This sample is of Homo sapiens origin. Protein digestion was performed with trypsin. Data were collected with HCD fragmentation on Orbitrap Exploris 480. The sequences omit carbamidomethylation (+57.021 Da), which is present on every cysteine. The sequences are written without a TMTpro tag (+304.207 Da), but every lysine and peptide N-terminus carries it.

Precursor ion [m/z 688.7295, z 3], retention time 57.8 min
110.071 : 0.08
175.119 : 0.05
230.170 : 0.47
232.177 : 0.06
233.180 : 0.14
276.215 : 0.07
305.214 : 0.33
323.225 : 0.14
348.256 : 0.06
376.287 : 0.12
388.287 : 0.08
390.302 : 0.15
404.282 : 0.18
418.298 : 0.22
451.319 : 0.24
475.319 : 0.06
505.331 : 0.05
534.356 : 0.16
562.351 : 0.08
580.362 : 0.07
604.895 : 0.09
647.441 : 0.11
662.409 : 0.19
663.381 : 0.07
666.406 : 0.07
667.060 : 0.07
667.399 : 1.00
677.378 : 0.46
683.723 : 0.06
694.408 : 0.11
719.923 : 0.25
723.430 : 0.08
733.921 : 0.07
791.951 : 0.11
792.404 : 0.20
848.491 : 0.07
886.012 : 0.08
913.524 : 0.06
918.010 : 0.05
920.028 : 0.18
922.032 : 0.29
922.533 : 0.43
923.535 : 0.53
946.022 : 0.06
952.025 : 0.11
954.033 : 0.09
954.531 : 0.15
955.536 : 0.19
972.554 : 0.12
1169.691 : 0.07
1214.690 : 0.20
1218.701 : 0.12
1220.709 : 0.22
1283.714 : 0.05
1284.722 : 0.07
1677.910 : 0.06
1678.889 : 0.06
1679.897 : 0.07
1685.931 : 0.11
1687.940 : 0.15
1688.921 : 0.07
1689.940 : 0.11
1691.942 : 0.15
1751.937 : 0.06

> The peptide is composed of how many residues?
10 amino acid residues.

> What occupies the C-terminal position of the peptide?
K (lysine).

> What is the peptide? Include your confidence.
{"LGSN[Deamidated]DKEIM[Oxidation]K": "98%"}

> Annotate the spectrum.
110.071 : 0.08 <unassigned>
175.119 : 0.05 <unassigned>
230.170 : 0.47 <unassigned>
232.177 : 0.06 <unassigned>
233.180 : 0.14 <unassigned>
276.215 : 0.07 <unassigned>
305.214 : 0.33 <cleaved tag>
323.225 : 0.14 <unassigned>
348.256 : 0.06 <unassigned>
376.287 : 0.12 <unassigned>
388.287 : 0.08 <unassigned>
390.302 : 0.15 <a(1)>
404.282 : 0.18 <unassigned>
418.298 : 0.22 <b(1)>
451.319 : 0.24 <y(1)>
475.319 : 0.06 <b(2)>
505.331 : 0.05 <unassigned>
534.356 : 0.16 <a(3)>
562.351 : 0.08 <b(3)>
580.362 : 0.07 <unassigned>
604.895 : 0.09 <unassigned>
647.441 : 0.11 <y(3)-CH4SO>
662.409 : 0.19 <y(6)-CH4SO++>
663.381 : 0.07 <unassigned>
666.406 : 0.07 <unassigned>
667.060 : 0.07 <unassigned>
667.399 : 1.00 <precursor-CH4SO+++>
677.378 : 0.46 <b(4)>
683.723 : 0.06 <unassigned>
694.408 : 0.11 <y(6)++>
719.923 : 0.25 <unassigned>
723.430 : 0.08 <unassigned>
733.921 : 0.07 <b(8)++>
791.951 : 0.11 <unassigned>
792.404 : 0.20 <b(5)>
848.491 : 0.07 <unassigned>
886.012 : 0.08 <unassigned>
913.524 : 0.06 <unassigned>
918.010 : 0.05 <unassigned>
920.028 : 0.18 <unassigned>
922.032 : 0.29 <unassigned>
922.533 : 0.43 <unassigned>
923.535 : 0.53 <unassigned>
946.022 : 0.06 <unassigned>
952.025 : 0.11 <unassigned>
954.033 : 0.09 <unassigned>
954.531 : 0.15 <unassigned>
955.536 : 0.19 <unassigned>
972.554 : 0.12 <unassigned>
1169.691 : 0.07 <unassigned>
1214.690 : 0.20 <unassigned>
1218.701 : 0.12 <unassigned>
1220.709 : 0.22 <unassigned>
1283.714 : 0.05 <unassigned>
1284.722 : 0.07 <unassigned>
1677.910 : 0.06 <unassigned>
1678.889 : 0.06 <unassigned>
1679.897 : 0.07 <unassigned>
1685.931 : 0.11 <unassigned>
1687.940 : 0.15 <unassigned>
1688.921 : 0.07 <unassigned>
1689.940 : 0.11 <unassigned>
1691.942 : 0.15 <unassigned>
1751.937 : 0.06 <unassigned>